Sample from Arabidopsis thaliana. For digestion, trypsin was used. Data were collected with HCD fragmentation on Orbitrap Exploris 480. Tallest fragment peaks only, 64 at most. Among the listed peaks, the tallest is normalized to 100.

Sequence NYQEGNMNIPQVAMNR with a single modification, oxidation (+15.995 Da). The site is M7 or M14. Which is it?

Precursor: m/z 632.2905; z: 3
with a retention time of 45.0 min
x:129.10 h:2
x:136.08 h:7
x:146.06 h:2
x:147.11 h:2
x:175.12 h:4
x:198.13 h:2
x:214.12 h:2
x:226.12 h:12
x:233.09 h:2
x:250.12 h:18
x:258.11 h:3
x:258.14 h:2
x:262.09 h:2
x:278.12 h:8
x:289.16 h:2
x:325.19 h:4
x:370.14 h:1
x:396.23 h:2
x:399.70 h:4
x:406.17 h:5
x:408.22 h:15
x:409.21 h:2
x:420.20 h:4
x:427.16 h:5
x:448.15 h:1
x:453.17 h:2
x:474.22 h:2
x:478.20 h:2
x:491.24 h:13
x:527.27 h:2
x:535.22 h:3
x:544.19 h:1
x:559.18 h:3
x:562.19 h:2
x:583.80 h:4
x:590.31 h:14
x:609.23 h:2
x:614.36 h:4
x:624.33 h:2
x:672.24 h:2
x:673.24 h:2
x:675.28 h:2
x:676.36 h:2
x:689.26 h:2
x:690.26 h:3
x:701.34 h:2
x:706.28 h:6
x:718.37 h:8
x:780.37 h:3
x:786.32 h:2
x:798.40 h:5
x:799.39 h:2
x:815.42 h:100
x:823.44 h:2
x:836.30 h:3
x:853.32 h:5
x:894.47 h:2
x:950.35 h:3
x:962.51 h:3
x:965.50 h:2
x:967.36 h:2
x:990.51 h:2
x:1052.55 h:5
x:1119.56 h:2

Assigned site M7: NYQEGNM[Oxidation]NIPQVAMNR. The observation of y7^2+ at 408.22, y5 at 590.31 and y7 at 815.42 is consistent with M7 and inconsistent with M14.

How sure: almost certain
Fragment annotation:
| m/z | ion |
|---|---|
| 136.08 | imm. Y |
| 175.12 | y1 |
| 198.13 | int(PQ-28) |
| 226.12 | int(PQ) |
| 250.12 | a2 |
| 258.11 | int(QE) |
| 262.09 | int(NM[Oxidation]) |
| 278.12 | b2 |
| 289.16 | y2 |
| 325.19 | int(NIP) |
| 396.23 | int(PQVA) |
| 399.70 | y7-17^2+ |
| 406.17 | b3 |
| 408.22 | y7^2+ |
| 420.20 | y3 |
| 448.15 | int(EGNM[Oxidation]) |
| 478.20 | int(YQEG) |
| 491.24 | y4 |
| 535.22 | b4 |
| 590.31 | y5 |
| 689.26 | b6-17 |
| 701.34 | y6-17 |
| 706.28 | b6 |
| 718.37 | y6 |
| 798.40 | y7-17 |
| 815.42 | y7 |
| 836.30 | b7-17 |
| 853.32 | b7 |
| 967.36 | b8 |